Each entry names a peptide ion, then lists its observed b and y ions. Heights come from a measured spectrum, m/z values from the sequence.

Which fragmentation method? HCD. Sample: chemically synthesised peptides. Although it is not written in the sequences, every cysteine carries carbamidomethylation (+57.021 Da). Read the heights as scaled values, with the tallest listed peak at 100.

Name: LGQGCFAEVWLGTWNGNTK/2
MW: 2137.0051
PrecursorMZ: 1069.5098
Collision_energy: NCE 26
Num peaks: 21
147.113 4 y1
299.171 4 b3
419.225 14 y4
533.268 21 y5
663.292 7 b6
719.347 21 y6
734.329 14 b7
820.395 15 y7
863.372 21 b8
877.416 95 y8
962.440 38 b9
984.457 7 y17++
990.500 50 y9
1012.968 5 y18++
1148.519 23 b10
1176.580 100 y10
1261.603 28 b11
1275.648 33 y11
1404.691 20 y12
1475.728 18 y13
1622.796 11 y14

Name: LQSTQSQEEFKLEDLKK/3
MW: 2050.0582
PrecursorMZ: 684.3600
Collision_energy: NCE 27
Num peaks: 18
147.113 17 y1
242.150 4 b2
275.208 10 y2
388.292 28 y3
430.230 14 b4
437.274 3 y7++
503.319 7 y4
510.808 4 y8++
558.288 7 b5
575.329 4 y9++
639.851 8 y10++
703.880 11 y11++
745.445 12 y6
747.396 100 y12++
811.425 66 y13++
1020.609 5 y8
1149.651 3 y9
1278.694 6 y10

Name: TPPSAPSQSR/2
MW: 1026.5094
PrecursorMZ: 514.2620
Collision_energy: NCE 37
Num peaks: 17
175.119 3 y1
199.108 13 b2
262.151 1 y2
287.651 3 y5++
296.160 1 b3
323.169 1 y6++
383.193 1 b4
390.210 1 y3
415.212 16 y8++
454.230 1 b5
463.738 30 y9++
477.242 2 y4
574.294 27 y5
645.331 11 y6
732.363 25 y7
829.416 100 y8
926.469 1 y9

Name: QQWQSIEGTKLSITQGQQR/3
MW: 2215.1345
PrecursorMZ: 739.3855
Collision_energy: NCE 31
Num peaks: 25
175.119 13 y1
257.124 28 b2
303.178 5 y2
359.186 1 y6++
431.236 2 y3
443.204 16 b3
488.258 35 y4
579.833 15 y10++
616.316 36 y5
630.357 7 y11++
658.868 27 y12++
717.364 83 y6
723.389 36 y13++
779.931 21 y14++
823.447 93 y15++
830.448 37 y7
887.476 33 y16++
917.480 100 y8
980.516 67 y17++
1030.564 49 y9
1044.545 4 y18++
1158.659 8 y10
1259.707 2 y11
1316.728 8 y12
1445.771 5 y13

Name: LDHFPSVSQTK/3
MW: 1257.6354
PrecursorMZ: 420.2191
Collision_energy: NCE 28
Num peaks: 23
147.113 10 y1
229.118 2 b2
232.129 5 y4++
248.160 24 y2
257.126 2 b4++
281.663 3 y5++
305.653 5 b5++
349.169 10 b6++
366.177 29 b3
373.706 8 y7++
376.219 7 y3
398.703 2 b7++
463.251 100 y4
513.246 39 b4
515.769 2 y9++
562.320 34 y5
573.283 17 y10++
610.298 3 b5
649.352 20 y6
697.330 28 b6
746.404 14 y7
796.399 3 b7
893.473 4 y8